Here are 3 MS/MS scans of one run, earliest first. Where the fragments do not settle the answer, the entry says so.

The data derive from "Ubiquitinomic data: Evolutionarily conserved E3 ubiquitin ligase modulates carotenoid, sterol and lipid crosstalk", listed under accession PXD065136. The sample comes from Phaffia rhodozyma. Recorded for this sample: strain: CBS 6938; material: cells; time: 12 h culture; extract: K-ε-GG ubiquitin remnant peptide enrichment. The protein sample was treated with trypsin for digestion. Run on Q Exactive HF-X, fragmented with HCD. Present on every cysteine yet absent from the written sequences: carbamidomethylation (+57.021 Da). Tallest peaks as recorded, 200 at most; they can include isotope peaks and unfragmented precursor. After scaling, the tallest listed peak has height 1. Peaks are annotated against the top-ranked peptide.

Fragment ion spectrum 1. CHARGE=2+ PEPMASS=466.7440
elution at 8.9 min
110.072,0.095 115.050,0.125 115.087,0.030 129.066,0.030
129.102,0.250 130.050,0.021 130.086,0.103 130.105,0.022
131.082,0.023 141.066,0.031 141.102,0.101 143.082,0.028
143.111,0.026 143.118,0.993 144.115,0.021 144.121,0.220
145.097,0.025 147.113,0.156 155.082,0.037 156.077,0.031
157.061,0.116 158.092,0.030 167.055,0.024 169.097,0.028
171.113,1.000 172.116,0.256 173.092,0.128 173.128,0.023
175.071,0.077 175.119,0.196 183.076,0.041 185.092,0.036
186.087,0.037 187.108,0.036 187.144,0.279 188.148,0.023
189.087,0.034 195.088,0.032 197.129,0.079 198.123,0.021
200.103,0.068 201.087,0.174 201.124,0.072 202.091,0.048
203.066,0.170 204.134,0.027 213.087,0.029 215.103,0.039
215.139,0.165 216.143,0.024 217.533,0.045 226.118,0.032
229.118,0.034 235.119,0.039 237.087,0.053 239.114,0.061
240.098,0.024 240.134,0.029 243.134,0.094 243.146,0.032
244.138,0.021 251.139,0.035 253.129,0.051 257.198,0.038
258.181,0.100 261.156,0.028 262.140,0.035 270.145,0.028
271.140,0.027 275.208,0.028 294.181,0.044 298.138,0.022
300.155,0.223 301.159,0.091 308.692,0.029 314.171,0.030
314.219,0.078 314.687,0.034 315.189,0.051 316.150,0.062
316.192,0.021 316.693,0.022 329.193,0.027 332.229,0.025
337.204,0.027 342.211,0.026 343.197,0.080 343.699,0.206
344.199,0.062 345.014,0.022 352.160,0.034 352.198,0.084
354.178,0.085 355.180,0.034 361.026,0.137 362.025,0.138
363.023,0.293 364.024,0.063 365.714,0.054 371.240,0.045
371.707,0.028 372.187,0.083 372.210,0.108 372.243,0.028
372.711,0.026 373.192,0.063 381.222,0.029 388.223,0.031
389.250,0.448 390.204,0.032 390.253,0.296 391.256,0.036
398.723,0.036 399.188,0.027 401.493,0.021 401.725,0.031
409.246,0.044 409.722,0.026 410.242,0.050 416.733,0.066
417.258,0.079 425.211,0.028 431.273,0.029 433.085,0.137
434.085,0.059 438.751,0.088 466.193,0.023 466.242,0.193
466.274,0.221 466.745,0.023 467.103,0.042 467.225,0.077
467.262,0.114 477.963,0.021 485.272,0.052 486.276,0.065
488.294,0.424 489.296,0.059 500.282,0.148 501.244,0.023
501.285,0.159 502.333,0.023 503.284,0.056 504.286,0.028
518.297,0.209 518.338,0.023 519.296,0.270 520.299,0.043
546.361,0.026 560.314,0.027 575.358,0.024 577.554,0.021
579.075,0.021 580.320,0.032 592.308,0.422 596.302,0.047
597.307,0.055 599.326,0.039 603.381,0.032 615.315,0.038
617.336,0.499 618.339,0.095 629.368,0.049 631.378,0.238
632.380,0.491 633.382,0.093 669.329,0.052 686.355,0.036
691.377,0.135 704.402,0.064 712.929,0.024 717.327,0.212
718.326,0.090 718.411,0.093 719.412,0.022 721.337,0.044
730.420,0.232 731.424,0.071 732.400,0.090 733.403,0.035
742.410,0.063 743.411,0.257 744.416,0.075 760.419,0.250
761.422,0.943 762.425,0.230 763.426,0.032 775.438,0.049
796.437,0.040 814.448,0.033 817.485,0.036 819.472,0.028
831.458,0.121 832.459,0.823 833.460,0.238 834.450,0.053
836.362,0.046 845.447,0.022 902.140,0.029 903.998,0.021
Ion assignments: 175.119 (y1), 417.258 (y2), 488.294 (y3), 617.336 (y4), 730.420 (y5), 365.714 (y5++), 845.447 (y6), 203.066 (b2), 316.150 (b3), 158.092 (y1-NH3), 599.326 (y4-H2O), 298.138 (b3-H2O), 175.071 (a2), 466.745 (parent++), 489.296 (y3 M+1), 618.339 (y4 M+1), 731.424 (y5 M+1)
Suggested sequence: SDLEAK[GG]R
Estimated probability: 0.80
Measured neutral mass: 931.473 Da

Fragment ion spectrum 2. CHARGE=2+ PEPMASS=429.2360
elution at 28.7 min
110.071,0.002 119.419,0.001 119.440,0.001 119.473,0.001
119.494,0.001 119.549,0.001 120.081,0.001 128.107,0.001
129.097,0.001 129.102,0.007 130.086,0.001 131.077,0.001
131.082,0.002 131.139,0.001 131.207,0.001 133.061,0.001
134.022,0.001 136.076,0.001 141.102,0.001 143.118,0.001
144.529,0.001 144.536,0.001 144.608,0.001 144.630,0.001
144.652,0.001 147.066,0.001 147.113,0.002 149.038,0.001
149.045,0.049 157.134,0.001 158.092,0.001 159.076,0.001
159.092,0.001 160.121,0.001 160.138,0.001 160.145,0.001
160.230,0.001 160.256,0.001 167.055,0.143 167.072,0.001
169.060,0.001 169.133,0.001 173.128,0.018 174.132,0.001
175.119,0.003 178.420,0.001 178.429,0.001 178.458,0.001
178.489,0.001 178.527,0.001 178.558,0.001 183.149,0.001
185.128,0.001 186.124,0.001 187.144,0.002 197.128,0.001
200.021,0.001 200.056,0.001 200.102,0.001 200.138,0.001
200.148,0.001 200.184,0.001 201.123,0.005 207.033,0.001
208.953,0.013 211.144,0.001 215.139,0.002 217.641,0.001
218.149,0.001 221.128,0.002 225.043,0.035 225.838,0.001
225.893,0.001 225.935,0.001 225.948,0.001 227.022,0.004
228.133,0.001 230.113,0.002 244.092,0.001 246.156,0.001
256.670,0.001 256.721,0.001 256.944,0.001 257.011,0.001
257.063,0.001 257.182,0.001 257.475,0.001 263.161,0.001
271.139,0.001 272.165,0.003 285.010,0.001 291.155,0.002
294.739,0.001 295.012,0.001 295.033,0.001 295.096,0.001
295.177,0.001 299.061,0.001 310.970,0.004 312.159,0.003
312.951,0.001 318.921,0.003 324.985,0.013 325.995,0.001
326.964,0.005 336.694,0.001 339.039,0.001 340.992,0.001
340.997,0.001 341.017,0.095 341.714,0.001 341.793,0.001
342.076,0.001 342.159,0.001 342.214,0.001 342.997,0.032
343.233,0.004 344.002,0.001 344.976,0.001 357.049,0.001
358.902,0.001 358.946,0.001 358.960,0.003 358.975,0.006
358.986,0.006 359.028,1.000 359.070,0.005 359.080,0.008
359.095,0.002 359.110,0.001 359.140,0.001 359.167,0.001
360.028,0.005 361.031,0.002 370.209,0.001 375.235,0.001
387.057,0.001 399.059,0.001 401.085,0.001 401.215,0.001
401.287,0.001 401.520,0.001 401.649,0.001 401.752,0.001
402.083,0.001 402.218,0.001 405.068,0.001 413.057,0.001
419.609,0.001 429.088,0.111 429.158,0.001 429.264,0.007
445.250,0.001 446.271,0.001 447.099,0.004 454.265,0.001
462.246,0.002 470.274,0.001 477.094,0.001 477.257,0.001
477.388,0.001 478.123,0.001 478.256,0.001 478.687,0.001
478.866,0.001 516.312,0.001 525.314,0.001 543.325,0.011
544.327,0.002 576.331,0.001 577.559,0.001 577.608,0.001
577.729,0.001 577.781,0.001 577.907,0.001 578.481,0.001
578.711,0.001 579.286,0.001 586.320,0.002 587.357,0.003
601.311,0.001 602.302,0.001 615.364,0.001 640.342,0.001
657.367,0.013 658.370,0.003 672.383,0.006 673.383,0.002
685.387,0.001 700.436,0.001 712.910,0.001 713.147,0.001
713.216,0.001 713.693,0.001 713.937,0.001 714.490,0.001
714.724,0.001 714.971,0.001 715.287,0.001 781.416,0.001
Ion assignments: no assignments
Suggested sequence: no confident match
Measured neutral mass: 856.457 Da

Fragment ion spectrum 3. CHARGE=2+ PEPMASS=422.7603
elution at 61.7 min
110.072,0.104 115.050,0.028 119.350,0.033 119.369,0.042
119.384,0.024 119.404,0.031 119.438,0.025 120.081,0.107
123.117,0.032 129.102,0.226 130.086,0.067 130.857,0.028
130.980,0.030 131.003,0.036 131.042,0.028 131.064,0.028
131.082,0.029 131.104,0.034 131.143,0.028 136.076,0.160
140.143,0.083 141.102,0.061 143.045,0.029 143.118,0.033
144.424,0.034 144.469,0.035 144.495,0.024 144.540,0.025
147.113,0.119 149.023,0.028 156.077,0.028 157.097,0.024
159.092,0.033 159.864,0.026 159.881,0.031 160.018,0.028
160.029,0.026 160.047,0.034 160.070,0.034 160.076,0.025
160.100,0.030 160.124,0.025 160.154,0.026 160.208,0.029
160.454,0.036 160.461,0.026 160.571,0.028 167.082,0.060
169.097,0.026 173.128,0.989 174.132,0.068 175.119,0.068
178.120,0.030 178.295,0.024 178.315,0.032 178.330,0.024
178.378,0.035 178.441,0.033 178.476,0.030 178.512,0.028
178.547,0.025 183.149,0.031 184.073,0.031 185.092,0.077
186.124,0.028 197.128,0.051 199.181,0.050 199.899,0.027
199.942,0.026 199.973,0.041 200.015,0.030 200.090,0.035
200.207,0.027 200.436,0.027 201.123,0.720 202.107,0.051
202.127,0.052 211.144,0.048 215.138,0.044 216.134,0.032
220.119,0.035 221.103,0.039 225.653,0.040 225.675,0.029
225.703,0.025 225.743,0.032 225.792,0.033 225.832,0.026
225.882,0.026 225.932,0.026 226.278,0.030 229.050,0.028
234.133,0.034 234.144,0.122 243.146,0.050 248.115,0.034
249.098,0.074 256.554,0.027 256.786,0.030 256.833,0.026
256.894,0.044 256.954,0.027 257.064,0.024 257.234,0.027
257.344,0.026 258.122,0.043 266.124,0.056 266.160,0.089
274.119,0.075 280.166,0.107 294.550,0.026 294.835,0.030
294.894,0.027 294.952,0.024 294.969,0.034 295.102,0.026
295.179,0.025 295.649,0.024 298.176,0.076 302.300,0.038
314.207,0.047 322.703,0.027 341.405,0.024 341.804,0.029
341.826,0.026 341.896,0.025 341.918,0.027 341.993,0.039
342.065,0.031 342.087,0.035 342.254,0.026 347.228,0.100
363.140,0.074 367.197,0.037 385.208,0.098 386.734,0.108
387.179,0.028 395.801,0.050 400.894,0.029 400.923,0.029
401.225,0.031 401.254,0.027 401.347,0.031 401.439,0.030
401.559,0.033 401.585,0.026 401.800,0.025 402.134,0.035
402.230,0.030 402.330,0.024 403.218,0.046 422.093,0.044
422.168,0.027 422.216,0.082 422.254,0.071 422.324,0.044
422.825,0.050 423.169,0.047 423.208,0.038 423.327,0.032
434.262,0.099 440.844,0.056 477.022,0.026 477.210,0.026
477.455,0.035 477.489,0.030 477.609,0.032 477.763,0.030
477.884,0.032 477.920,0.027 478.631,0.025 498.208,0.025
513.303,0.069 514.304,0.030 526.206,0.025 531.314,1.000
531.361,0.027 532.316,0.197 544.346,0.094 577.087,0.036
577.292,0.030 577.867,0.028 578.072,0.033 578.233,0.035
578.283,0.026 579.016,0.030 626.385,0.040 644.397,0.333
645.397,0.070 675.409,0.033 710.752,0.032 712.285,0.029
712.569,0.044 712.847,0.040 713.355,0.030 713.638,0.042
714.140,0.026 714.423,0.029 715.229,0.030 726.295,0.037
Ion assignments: 147.113 (y1), 234.144 (y2), 347.228 (y3), 434.262 (y4), 531.314 (y5), 266.160 (y5++), 644.397 (y6), 322.703 (y6++), 201.123 (b2), 314.207 (b3), 129.102 (y1-H2O), 130.086 (y1-NH3), 216.134 (y2-H2O), 513.303 (y5-H2O), 626.385 (y6-H2O), 173.128 (a2), 157.097 (int. PS-CO), 167.082 (int. PS-H2O), 183.149 (int. IP-CO), 185.092 (int. PS), 211.144 (int. IP), 280.166 (int. IPS-H2O), 298.176 (int. IPS), 385.208 (int. PSLS), 174.132 (a2 M+1), 202.127 (b2 M+1), 514.304 (y5-H2O M+1), 532.316 (y5 M+1), 645.397 (y6 M+1)
Suggested sequence: SLIPSLSK
Estimated probability: 0.70
Alternative assignments: SLLPSISK [0.25]
Measured neutral mass: 843.506 Da